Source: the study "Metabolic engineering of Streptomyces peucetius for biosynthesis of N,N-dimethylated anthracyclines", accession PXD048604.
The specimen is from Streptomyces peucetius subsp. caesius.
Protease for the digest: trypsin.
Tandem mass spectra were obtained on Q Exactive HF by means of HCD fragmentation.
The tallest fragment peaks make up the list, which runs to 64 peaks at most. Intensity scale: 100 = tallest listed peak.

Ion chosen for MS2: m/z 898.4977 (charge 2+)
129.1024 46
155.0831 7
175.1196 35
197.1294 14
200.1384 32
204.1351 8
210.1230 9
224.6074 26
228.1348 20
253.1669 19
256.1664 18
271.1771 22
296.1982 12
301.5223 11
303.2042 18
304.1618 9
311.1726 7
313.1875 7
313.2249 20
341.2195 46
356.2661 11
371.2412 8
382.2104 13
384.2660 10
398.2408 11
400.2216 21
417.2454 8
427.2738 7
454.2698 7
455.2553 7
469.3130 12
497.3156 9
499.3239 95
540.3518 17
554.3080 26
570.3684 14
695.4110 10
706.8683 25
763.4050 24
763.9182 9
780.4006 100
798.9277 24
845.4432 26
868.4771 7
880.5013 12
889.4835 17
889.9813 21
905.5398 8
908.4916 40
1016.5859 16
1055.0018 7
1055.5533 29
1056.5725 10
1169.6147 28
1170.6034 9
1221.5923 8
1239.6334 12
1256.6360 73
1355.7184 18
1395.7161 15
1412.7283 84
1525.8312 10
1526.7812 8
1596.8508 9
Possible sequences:
1) AKAIGVSNFKPEHLER	99%
Formula: C80H130N24O23; Share of listed intensity explained: 62%; Cleavages seen: 13 of 15; Observed mass: 1794.981 Da; Stretches of unproven order: A1-K2, P11-E12
Matched peaks: 175.1196 y1+, 304.1618 y2+, 417.2454 y3+, 554.3080 y4+, 780.4006 y6+, 908.4916 y7+, 1055.5533 y8+, 1169.6147 y9+, 1256.6360 y10+, 1355.7184 y11+, 1412.7283 y12+, 706.8683 y12++, 1525.8312 y13+, 763.4050 y13++, 1596.8508 y14+, 798.9277 y14++, 200.1384 b2+, 271.1771 b3+, 384.2660 b4+, 540.3518 b6+, 1016.5859 b10+, 400.2216 y3-NH3+, 1239.6334 y10-NH3+, 1395.7161 y12-NH3+, 253.1669 b3-H2O+, 356.2661 a4+, 889.4835 parent-H2O++, 889.9813 parent-NH3++, 313.2249 internal KAI, 341.2195 internal AIGV